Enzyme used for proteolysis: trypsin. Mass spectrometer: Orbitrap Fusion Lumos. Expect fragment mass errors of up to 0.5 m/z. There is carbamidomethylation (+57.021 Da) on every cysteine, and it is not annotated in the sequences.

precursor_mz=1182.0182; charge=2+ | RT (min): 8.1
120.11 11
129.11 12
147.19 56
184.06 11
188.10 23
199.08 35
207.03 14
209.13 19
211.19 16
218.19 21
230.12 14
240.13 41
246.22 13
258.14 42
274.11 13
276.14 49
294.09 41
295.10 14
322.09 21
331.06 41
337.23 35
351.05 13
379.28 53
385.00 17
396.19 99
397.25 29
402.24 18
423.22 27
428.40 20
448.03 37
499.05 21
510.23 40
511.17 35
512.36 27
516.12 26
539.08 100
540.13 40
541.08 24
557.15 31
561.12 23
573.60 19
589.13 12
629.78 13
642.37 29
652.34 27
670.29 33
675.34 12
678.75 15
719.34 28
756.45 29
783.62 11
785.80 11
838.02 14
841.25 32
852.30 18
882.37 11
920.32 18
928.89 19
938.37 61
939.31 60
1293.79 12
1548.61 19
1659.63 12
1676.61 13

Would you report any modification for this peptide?
No, there is none to report.

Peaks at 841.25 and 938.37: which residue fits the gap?
Subtraction gives 97.12, which matches the residue mass of proline (P) (97.05).

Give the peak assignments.
y1 147.19; y2 276.14; y3 423.22; y4 510.23; y7 841.25; y8 938.37; y14^2 783.62; b5 557.15; b6 670.29; y1-H2O 129.11; y2-H2O 258.14; y8-H2O 920.32; y14-NH3 1548.61; y15-NH3 1676.61; b2-H2O 209.13; b3-H2O 322.09; b4-H2O 379.28; b5-H2O 539.08; b6-H2O 652.34; a2 199.08; a6 642.37; imm. F 120.11; b5-H2O M+1 540.13

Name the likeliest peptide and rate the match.
EPLGCLQEGSGCHPTTESFEK
Estimated confidence: 99%

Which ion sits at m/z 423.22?
The signal at m/z 423.22 is annotated y3: the last 3 residues (FEK), charge 1+.